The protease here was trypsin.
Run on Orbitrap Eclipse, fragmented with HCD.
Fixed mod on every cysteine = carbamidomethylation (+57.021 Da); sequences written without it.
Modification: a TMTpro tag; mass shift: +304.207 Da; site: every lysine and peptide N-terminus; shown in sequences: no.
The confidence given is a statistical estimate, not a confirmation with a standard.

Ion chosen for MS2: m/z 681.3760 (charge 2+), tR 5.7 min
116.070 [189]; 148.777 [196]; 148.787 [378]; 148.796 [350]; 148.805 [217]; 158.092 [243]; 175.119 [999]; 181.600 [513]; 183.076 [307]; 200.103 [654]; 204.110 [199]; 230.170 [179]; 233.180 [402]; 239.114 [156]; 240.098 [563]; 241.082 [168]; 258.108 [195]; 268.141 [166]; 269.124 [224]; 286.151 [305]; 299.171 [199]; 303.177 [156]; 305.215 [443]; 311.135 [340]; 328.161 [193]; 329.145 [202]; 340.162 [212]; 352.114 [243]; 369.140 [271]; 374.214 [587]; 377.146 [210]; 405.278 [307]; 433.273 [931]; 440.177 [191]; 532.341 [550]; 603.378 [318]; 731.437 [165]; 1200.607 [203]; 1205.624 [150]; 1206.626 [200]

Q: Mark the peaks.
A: {"y1-NH3": 158.092, "y1": 175.119, "y2-NH3": 286.151, "int VAQ": 299.171, "y2": 303.177, "tag ion": 305.215, "int QEA-H2O": 311.135, "int AQQ": 328.161, "int QEA": 329.145, "y3": 374.214, "a1": 405.278, "b1": 433.273, "b2": 532.341, "b3": 603.378, "b4": 731.437}

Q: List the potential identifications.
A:
  QVAQQEAQR (0.99)

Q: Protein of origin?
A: Prohibitin-2 (Phb2, O35129), residues 201 to 209.

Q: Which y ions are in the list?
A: y1, y2 and y3.

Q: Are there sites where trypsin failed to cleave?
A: Zero.

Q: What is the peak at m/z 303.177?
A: m/z 303.177 = y2; the last 2 residues (QR), charge 1+.